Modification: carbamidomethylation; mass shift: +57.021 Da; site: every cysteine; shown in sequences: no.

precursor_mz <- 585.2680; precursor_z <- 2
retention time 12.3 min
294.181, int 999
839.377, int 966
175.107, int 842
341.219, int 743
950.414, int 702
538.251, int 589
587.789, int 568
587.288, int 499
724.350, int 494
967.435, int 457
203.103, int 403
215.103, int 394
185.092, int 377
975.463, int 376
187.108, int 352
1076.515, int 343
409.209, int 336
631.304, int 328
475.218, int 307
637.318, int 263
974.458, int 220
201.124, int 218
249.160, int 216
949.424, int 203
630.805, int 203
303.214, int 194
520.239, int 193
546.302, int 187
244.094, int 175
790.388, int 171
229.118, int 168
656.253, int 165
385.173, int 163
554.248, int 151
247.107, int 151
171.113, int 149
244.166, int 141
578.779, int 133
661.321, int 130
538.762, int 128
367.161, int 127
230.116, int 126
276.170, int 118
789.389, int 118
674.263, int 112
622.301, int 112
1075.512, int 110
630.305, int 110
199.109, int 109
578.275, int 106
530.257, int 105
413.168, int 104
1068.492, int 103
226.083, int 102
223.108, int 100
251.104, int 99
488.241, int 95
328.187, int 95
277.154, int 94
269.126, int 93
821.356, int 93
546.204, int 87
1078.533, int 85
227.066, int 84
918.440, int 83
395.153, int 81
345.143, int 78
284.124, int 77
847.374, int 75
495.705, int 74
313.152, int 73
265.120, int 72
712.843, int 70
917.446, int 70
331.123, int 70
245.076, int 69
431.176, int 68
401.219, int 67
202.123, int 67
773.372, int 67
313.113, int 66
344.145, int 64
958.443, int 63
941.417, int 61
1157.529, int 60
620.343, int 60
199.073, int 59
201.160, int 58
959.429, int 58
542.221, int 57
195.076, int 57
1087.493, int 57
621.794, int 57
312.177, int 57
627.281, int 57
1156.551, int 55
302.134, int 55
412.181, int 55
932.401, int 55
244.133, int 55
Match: TTQDSVEDFK (99%)
PTMs: none
Formula: C49H76N12O21
Intensity explained: 49%
Bonds covered: 8 of 9
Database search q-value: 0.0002
Protein: Keratin 4 (KRT4, M3Y5M4)
Position in protein: 224-233
Assignments:
175.107 → a2
185.092 → b2-H2O
187.108 → internal-SV
201.124 → internal-VE-CO
203.103 → b2
227.066 → internal-ED-H2O
229.118 → internal-VE
244.094 → internal-QD
245.076 → internal-ED
276.170 → y2-H2O
277.154 → y2-NH3
284.124 → internal-DSV-H2O
294.181 → y2
302.134 → internal-DSV
313.113 → internal-QDS-H2O
313.152 → b3-H2O
331.123 → internal-QDS
344.145 → internal-VED
345.143 → internal-TQD
409.209 → y3
431.176 → internal-DSVE
475.218 → y8-H2O++
520.239 → y4-H2O
538.251 → y4
637.318 → y5
724.350 → y6
839.377 → y7
949.424 → y8-H2O
950.414 → y8-NH3
967.435 → y8
1068.492 → y9
Further peaks fit a co-eluting peptide: VDLYSPTGQQDQDRK/3 at m/z 583.95, with b2 215.103, y2 303.214, b3 328.187, y4 546.302, y6 789.389, y7 917.446, y8 974.458, y9 1075.512

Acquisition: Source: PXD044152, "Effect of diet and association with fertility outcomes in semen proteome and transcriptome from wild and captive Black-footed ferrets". Sample from Mustela nigripes. Semen from wild and captive black-footed ferrets kept on different diets (wild prairie dog diet, control horsemeat diet, vitamin E supplemented diet, carcass diet) was profiled by proteomics and transcriptomics to explore links between diet, captivity and fertility. For proteomics, semen from animals of the same diet group was pooled because protein amounts were small. Recorded for this sample: material: semen (pooled by diet group); method: C18 nanoLC 60 min, Orbitrap Exploris 480, data-dependent acquisition. Enzymatic digestion was performed using trypsin.